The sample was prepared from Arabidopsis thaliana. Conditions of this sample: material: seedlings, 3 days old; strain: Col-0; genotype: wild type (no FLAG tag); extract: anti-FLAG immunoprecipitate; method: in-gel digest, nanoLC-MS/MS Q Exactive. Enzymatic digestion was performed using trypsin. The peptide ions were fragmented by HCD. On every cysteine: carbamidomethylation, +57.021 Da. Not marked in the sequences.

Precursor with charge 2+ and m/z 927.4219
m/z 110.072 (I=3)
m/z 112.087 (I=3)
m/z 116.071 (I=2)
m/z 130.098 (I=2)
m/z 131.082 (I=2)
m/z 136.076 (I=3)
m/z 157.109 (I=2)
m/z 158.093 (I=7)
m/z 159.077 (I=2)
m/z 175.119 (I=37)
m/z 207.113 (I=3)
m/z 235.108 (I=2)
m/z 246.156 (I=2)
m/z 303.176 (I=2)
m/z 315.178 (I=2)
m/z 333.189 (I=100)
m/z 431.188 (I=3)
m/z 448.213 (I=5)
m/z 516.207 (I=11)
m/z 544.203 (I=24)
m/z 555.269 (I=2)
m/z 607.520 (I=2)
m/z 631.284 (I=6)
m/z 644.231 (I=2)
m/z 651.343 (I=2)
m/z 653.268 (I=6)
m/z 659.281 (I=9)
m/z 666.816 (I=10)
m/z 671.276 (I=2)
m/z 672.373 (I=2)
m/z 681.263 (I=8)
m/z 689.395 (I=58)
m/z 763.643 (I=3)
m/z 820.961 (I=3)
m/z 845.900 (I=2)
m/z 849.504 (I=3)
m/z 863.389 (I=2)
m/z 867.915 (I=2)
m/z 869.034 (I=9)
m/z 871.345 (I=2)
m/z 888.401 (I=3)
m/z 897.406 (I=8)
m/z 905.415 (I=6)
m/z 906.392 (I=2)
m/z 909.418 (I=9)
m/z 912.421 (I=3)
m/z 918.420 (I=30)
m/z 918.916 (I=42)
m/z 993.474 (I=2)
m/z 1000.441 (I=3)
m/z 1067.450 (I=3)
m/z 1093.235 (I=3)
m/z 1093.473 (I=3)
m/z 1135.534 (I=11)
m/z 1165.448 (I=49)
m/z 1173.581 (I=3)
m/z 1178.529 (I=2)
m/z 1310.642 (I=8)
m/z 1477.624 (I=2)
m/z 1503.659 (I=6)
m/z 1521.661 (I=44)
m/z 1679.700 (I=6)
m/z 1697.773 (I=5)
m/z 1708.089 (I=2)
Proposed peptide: YATGEHPQGSDKLDSAR and a sodium ion in place of a proton (+21.982 Da), position not fixed by the fragments (0.90)
Protein: Oleosin 18.5 kDa (At4g25140, P29525)
Fragment annotation: 333.189: y3, 689.395: y6, 1165.448: b11, 1521.661: b14, 918.916: prec-NH3^2, 175.119: y1, 918.420: prec-H2O^2, 544.203: b5, 516.207: a5, 1310.642: y12, 681.263: b6, 158.093: y1-NH3, 1679.700: b16, 1503.659: b14-H2O, 653.268: a6, 448.213: y4, 207.113: a2, 110.072: imm H, 1173.581: y11, 136.076: imm Y, 431.188: y4-NH3, 112.087: imm R-NH3, 159.077: int(TG), 315.178: y3-H2O, 672.373: y6-NH3, 845.900: y16^2, 246.156: y2, 131.082: int(TG-CO), 157.109: y1-H2O, 235.108: b2